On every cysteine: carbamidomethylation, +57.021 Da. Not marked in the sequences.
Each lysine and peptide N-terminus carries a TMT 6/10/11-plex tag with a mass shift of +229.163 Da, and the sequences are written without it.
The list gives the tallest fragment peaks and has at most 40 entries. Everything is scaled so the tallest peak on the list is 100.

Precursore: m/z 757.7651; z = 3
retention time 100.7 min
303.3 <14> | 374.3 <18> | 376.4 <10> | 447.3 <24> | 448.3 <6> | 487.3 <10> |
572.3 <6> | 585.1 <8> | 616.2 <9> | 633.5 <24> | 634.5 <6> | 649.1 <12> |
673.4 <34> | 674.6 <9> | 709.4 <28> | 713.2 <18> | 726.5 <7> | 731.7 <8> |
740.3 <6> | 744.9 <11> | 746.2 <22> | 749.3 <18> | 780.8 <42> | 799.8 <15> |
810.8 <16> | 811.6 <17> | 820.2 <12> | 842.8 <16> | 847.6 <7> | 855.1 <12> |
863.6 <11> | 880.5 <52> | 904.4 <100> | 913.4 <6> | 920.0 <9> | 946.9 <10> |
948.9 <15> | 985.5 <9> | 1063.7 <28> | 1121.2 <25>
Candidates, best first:
* TVLHEVMEQQTISVAK (99%)
PTMs: only the fixed ones | Monoisotopic mass: 2270.2710 Da | Backbone bonds with an ion: 9 of 15 | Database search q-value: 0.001 | Source protein: DNA helicase (PAPYR_487, A0ABQ8UY60) | Stretches of unproven order: T1-E5, V6-E8
Marked peaks: b(14)-H2O++ or b(14)-NH3++ (904.4), a(6) (880.5), y(10)-H2O++ (673.4), y(2) (447.3), y(4) (633.5), y(5) (746.2), b(10)++ (713.2), b(15)++ (948.9), a(1) (303.3), b(9)++ (649.1), b(12)++ (820.2), b(13)++ (863.6), y(1) (376.4), y(11)++ (731.7), b(8)++ (585.1), y(6) (847.6), y(4) isotope (634.5), y(2) isotope (448.3)

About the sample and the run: Species sampled: Paratrimastix pyriformis. The protease used was trypsin. MS2 spectra: CID, acquired on Orbitrap Fusion. Fragment tolerance: 0.5 m/z.